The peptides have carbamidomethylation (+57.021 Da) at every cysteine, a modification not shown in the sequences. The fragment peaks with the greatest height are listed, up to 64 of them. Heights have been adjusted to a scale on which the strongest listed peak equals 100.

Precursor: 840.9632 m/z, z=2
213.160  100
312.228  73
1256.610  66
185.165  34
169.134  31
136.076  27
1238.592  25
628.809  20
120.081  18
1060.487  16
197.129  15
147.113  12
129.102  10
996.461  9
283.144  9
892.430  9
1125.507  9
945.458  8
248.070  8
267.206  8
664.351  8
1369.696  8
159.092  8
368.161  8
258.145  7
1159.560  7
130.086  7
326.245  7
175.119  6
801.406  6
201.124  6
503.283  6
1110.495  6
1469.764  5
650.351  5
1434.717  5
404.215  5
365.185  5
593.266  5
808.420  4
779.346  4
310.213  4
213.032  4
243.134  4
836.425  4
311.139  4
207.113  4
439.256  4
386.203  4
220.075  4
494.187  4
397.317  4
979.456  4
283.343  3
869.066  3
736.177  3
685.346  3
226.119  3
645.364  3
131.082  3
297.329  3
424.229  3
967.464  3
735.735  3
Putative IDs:
* VLVLPVDGSHWLSMK (confidence 99%)
Formula: C78H125N19O20S; Calculated mass: 1679.9069 Da; Mass error: +2.9 ppm; Cleavages seen: 10 of 14; Species: Dicentrarchus labrax; Measured neutral mass: 1679.912 Da
Identified fragments:
129.102  y1-H2O
130.086  y1-NH3
147.113  y1
159.092  imm. W
169.134  internal PV-CO
185.165  a2
197.129  internal PV
201.124  internal LS
213.160  b2
310.213  internal VLP
312.228  b3
326.245  internal LVL
365.185  y3
593.266  internal PVDGSH
628.809  y11++
664.351  y5
685.346  y12++
801.406  y6
945.458  y8
1060.487  y9
1159.560  y10
1238.592  y11-H2O
1256.610  y11
1369.696  y12

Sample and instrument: Species sampled: Dicentrarchus labrax. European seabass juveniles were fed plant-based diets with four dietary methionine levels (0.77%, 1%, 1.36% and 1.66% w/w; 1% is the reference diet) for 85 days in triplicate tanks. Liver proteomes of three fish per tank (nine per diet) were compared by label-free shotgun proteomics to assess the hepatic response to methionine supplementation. Liver protein extracted in urea/thiourea/CHAPS, 2-D cleanup, SP3 preparation, Trypsin/LysC digestion; nanoLC on 50 cm C18 EASY-Spray column coupled to Q Exactive, positive DDA top-10 HCD; TOP3 precursor-intensity label-free quantification. Sample conditions: material: liver; time: 85 days of feeding. Digestion was done with trypsin. Spectrometer: Q Exactive.